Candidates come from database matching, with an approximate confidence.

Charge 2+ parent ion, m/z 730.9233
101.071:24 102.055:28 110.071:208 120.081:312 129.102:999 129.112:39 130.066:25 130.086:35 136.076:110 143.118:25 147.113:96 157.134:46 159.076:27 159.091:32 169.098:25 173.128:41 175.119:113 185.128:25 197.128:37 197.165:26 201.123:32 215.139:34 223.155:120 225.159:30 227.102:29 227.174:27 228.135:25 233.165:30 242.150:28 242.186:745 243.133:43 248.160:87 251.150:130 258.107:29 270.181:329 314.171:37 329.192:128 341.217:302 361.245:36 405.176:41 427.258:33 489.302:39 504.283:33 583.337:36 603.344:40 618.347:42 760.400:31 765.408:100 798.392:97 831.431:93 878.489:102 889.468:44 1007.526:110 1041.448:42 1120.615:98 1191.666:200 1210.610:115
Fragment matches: 147.11 (y1), 248.16 (y2), 361.25 (y3), 489.30 (y4), 618.35 (y5), 765.41 (y6), 878.49 (y7), 1007.53 (y8), 504.28 (y8(2+)), 1120.62 (y9), 1191.67 (y10), 270.18 (b2), 341.22 (b3), 583.34 (b5), 130.09 (y1-NH3), 129.10 (a1), 242.19 (a2), 157.13 (int. LA-CO), 185.13 (int. LA), 197.13 (int. IT-H2O), 215.14 (int. IT), 242.15 (int. QI), 243.13 (int. LE), 258.11 (int. EQ), 314.17 (int. ALE), 405.18 (int. FEQ), 427.26 (int. LALE), 101.07 (imm(Q)), 102.06 (imm(E)), 120.08 (imm(F))
ID: (+57.02)-VLALELFEQITK
Reliability: favoured, 70%

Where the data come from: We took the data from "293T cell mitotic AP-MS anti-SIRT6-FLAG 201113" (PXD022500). The sample under study is from Homo sapiens. enzyme=trypsin. Fragment spectra were generated by HCD and measured on Q Exactive HF.